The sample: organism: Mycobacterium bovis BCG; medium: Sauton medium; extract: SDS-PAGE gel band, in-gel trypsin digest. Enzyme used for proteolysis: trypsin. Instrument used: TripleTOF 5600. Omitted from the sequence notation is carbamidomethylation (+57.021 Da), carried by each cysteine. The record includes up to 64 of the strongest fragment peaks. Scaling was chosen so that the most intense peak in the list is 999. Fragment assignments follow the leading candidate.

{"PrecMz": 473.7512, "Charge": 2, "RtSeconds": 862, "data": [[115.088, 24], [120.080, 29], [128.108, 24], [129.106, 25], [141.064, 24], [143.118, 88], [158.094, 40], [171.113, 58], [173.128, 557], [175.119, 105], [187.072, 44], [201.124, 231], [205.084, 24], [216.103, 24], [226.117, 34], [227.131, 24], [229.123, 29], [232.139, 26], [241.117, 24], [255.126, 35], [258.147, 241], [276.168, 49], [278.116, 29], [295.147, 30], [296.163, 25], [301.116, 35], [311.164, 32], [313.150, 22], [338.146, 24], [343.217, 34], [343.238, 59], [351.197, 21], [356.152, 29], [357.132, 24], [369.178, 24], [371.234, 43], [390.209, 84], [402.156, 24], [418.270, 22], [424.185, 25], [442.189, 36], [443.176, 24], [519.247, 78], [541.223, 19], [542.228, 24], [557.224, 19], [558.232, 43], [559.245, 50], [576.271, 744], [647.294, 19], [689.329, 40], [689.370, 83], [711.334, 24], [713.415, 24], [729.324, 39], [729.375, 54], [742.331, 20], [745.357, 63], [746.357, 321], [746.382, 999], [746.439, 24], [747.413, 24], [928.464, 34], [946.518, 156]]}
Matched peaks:
y1 +R	175.119
y2 +T	276.168
y3 +N	390.209
y4 +E	519.247
y5 +G	576.271
y6 +I	689.370
y7 +G	746.382
b2 +SL	201.124
b3 +G	258.147
b4 +I	371.234
y1-NH3	158.094
y5-NH3	559.245
y7-NH3	729.375
a2	173.128
a4	343.238
LG-CO internal	143.118
LG internal	171.113
GE internal	187.072
NT internal	216.103
GEN internal	301.116
Match: SLGIGENTR
Estimated probability: 0.99
Other possibilities: none close
Modifications: none; Elemental formula: C38H67N13O15; Intensity explained: 69%; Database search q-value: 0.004; Neutral mass: 945.488 Da; Peptide ends: one end was not made by the enzyme; Order not fixed by the main ion series: S1-L2